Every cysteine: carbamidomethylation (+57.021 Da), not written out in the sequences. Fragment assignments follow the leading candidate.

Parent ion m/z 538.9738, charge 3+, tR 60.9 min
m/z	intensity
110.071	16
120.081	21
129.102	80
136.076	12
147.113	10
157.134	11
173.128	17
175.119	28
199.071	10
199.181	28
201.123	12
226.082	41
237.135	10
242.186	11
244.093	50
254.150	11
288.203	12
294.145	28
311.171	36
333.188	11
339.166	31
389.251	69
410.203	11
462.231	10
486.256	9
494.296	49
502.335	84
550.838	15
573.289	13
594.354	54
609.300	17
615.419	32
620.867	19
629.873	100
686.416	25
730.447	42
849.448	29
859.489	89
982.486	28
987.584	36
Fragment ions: y11++ (629.873); y7 (859.489); y4 (502.335); y3 (389.251); y10++ (594.354); b2 (244.093); y8++ (494.296); y6 (730.447); b2-H2O (226.082); y8 (987.584); y5 (615.419); b3-H2O (339.166); y1 (175.119); b9-H2O (982.486); y12++ (686.416); y11-H2O++ (620.867); internal SL-CO (173.128); y9++ (550.838); y2 (288.203); internal SL (201.123); b4-H2O (410.203); internal LK (242.186); internal LKED (486.256)
Rank 1: ENIASLKEDILTLR
Reliability: 99%
Formula: C70H123N19O24
Calculated mass: 1613.8988 Da
Mass error: +0.5 ppm
Cleavages seen: 12 of 13
Organism: Sulfurospirillum multivorans
Neutral mass: 1613.900 Da

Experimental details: The study's record names Sulfurospirillum multivorans and Sulfurospirillum cavolei NBRC 109482. Recorded for this sample: material: cells; extract: crude extract, short SDS gel cleanup. The protease here was trypsin. The instrument was Orbitrap Fusion, and the fragmentation method was HCD.